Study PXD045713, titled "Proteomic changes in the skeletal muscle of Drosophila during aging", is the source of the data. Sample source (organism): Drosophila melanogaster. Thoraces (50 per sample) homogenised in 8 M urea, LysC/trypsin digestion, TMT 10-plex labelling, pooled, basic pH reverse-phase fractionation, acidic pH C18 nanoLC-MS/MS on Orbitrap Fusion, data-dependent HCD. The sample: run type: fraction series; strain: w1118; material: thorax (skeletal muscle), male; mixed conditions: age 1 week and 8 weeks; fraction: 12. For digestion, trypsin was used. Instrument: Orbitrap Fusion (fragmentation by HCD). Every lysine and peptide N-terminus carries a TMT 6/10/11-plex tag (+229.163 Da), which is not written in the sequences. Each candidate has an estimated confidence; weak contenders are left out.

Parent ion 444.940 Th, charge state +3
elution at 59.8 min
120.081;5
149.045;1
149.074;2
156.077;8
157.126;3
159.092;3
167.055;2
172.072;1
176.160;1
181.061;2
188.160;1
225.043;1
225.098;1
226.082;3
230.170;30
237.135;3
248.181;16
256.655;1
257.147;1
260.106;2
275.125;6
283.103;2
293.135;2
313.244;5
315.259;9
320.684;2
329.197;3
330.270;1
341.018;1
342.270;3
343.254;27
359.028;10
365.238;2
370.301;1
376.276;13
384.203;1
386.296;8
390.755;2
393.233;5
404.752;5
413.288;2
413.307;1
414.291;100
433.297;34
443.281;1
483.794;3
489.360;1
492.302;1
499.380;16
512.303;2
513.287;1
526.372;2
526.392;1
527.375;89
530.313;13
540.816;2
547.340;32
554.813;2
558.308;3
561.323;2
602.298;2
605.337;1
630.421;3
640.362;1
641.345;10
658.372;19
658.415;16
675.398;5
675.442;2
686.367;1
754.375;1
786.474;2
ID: IAIMQNGK (confidence 99%)
Elemental formula: C53[13C]8H107N13[15N]2O15S | Share of listed intensity explained: 74% | Species: Drosophila melanogaster
Ion assignments:
| m/z | ion |
|---|---|
| 414.291 | b2 |
| 527.375 | b3 |
| 433.297 | y2 |
| 547.340 | y3 |
| 230.170 | cleaved tag |
| 343.254 | b1 |
| 658.372 | y4-NH3 |
| 658.415 | b4 |
| 499.380 | a3 |
| 376.276 | y1 |
| 530.313 | y3-NH3 |
| 315.259 | a1 |
| 386.296 | a2 |
| 675.398 | y4 |
| 630.421 | a4 |
| 786.474 | b5 |
| 260.106 | int MQ |
| 172.072 | int NG |